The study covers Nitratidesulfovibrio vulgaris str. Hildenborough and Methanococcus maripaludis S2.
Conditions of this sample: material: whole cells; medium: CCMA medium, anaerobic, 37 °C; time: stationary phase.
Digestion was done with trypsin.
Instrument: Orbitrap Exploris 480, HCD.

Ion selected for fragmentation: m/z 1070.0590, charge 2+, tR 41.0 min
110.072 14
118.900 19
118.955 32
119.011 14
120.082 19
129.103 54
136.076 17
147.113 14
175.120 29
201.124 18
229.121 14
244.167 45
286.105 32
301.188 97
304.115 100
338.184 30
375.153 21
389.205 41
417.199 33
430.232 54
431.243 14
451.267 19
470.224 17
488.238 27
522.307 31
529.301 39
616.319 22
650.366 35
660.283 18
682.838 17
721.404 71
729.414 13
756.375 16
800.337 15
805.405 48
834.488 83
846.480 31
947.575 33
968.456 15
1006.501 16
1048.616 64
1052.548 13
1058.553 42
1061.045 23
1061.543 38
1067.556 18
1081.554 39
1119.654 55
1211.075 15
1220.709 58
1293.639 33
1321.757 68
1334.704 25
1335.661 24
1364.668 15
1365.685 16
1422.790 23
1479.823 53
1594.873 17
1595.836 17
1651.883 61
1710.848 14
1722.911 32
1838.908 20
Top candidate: TSDIAGDGTTTATILAQAIYR
Confidence: secure
Mods: none | Formula: C91H151N25O34 | Theoretical neutral mass: 2138.0855 Da | Mass error: +8.4 ppm | Backbone bonds with an ion: 17 of 20 | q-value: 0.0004 | Protein match: Chaperonin GroEL (groEL, Q72AL6) | Protein positions: 81-101
Assignments: {"b3": 304.115, "y7": 834.488, "y6": 721.404, "y12": 1321.757, "y9": 1048.616, "y16": 1651.883, "y11": 1220.709, "y10": 1119.654, "y14": 1479.823, "a4": 389.205, "precursor-NH3 2+": 1061.543, "y5": 650.366, "y8": 947.575, "b4": 417.199, "y17": 1722.911, "b3-H2O": 286.105, "y4": 522.307, "y2": 338.184, "y1": 175.120, "b5": 488.238, "precursor-H2O 2+": 1061.045, "y13": 1422.790, "internal DGTT": 375.153, "y3": 451.267, "internal DI-CO": 201.124, "b7": 660.283, "Imm-Y": 136.076, "b5-H2O": 470.224, "internal DI": 229.121}